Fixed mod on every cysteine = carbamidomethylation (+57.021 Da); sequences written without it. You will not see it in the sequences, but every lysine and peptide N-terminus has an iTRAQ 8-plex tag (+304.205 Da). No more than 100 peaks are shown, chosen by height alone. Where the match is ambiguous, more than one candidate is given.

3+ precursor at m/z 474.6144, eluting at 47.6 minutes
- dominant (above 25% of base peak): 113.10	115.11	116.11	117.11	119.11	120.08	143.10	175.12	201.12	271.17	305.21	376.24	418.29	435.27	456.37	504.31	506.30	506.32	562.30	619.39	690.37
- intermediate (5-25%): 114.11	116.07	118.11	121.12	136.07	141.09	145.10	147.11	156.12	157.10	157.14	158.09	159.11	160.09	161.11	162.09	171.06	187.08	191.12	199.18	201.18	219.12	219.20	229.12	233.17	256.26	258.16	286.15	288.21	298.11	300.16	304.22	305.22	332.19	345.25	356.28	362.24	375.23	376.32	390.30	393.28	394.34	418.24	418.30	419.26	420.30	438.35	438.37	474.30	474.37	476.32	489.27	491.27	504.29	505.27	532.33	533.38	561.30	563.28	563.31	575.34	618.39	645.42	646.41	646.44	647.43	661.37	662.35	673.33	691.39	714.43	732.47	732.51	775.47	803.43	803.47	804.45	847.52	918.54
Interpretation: AQADLLAFLR [0.99]
Calculated monoisotopic mass: 1420.8345 Da; Matched intensity: 43%; Bonds covered: 9 of 9; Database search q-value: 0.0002; Protein's organism: Mus musculus; Measured neutral mass: 1420.821 Da
Fragment assignments: 113.10 (tag reporter) | 114.11 (tag reporter) | 115.11 (tag reporter) | 116.11 (tag reporter) | 117.11 (tag reporter) | 118.11 (tag reporter) | 119.11 (tag reporter) | 121.12 (tag reporter) | 175.12 (y1) | 271.17 (y2-NH3) | 288.21 (y2) | 305.21 (intact tag) | 332.19 (internal LAF) | 376.24 (b1) | 418.24 (y3-NH3) | 435.27 (y3) | 476.32 (a2) | 504.31 (b2) | 506.30 (y4) | 575.34 (b3) | 619.39 (y5) | 673.33 (b4-NH3) | 690.37 (b4) | 732.47 (y6) | 847.52 (y7) | 918.54 (y8)

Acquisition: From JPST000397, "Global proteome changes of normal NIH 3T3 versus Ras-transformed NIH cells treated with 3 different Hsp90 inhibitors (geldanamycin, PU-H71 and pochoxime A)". The sample is from Mus musculus. Conditions of this sample: material: cultured fibroblast cells; time: 24 h treatment; medium: DMEM with 10% fetal bovine serum; mixed in run: normal NIH-3T3 and Ras-transformed NIH-3T3 cells treated with vehicle (DMSO), geldanamycin, PU-H71 or pochoxime A. Protein cleavage by trypsin. Data were collected on TripleTOF 5600.